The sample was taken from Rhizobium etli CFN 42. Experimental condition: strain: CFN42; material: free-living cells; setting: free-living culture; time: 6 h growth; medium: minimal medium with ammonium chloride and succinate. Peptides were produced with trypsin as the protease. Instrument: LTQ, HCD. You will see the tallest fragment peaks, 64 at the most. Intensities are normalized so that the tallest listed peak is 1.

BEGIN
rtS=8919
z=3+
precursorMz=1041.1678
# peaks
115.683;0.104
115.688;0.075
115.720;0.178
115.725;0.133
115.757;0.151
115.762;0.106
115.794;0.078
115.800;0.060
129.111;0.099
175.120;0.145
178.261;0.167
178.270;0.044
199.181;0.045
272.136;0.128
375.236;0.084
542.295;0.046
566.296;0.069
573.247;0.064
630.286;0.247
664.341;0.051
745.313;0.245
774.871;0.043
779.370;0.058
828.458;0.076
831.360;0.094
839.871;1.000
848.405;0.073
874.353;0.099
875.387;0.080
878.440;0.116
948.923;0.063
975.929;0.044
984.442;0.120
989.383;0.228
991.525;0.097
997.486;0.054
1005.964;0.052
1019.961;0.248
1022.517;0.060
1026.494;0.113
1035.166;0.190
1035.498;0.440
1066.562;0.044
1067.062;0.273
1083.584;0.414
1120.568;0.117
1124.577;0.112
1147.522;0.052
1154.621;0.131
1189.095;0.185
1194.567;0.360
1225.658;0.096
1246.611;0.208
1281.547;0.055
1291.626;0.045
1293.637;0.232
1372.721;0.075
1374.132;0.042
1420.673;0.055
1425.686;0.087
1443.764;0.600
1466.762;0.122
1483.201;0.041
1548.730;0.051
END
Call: RDATADDEDRFSAIDAFAAPGTPLNESLR, probability 99%
Modified residues: none
Theoretical neutral mass: 3120.4748 Da
Share of listed intensity explained: 66%
Bonds covered: 15 of 28
From protein: Translocase transmembrane protein (RHE_CH00008, Q2KE94)
Position in protein: 62-90
Organism: Rhizobium etli
Interpreted peaks: 175.120 [y1]; 272.136 [b2]; 375.236 [y3]; 542.295 [y10^2+]; 573.247 [b10^2+]; 630.286 [b6]; 745.313 [b7]; 828.458 [y7]; 831.360 [b15-NH3^2+]; 839.871 [b15^2+]; 874.353 [b8]; 875.387 [b16^2+]; 948.923 [b17^2+]; 975.929 [b18-NH3^2+]; 984.442 [b18^2+]; 989.383 [b9]; 1019.961 [b19^2+]; 1035.166 [precursor-H2O^3+]; 1035.498 [precursor-NH3^3+]; 1066.562 [y10-NH3]; 1067.062 [y20^2+]; 1083.584 [y10]; 1124.577 [y21^2+]; 1147.522 [b22^2+]; 1154.621 [y11]; 1189.095 [y22^2+]; 1225.658 [y12]; 1246.611 [y23^2+]; 1372.721 [y13]; 1374.132 [b26^2+]; 1425.686 [y27^2+]; 1443.764 [y14]; 1483.201 [y28^2+]